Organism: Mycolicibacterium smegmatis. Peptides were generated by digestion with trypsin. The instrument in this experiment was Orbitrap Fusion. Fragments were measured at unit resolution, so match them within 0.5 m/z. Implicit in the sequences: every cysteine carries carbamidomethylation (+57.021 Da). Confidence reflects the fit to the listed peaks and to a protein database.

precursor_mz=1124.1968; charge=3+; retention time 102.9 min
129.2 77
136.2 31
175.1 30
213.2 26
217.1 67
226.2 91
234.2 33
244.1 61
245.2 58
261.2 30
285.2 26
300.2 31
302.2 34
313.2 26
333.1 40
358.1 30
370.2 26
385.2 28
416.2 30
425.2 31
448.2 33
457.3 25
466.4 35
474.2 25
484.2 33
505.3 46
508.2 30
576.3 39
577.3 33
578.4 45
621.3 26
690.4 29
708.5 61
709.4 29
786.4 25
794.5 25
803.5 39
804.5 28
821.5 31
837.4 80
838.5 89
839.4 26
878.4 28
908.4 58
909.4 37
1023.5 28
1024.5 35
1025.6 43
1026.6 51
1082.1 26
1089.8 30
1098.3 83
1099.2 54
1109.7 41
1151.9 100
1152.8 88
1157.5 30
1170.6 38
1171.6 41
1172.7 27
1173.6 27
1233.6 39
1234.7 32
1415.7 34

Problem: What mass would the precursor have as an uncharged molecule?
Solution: M = (m/z − 1.00728) × 3 = 3369.569 Da.

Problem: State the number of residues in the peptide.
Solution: Its length is 31 residues.

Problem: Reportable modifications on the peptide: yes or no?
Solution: Yes, report oxidation on M11.

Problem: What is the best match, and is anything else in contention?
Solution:
1) IDGVVHSIGFM[Oxidation]PQSGMGINPFFDAPYEDVSK, 85%
2) IDGVVHSIGFMPQSGM[Oxidation]GINPFFDAPYEDVSK, 15%
Same sequence; the site is what is uncertain.

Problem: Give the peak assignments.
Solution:
ion	m/z
y1-H2O	129.2
imm. Y	136.2
y2	234.2
y3	333.1
b4	385.2
y4	448.2
b5	484.2
b6	621.3
b7-H2O	690.4
b7	708.5
b7 isotope	709.4
b8-H2O	803.5
b8	821.5
y7	837.4
b9	878.4
y8	908.4
y8 isotope	909.4
y9	1023.5
b10	1025.6
y10	1170.6
y21^2	1173.6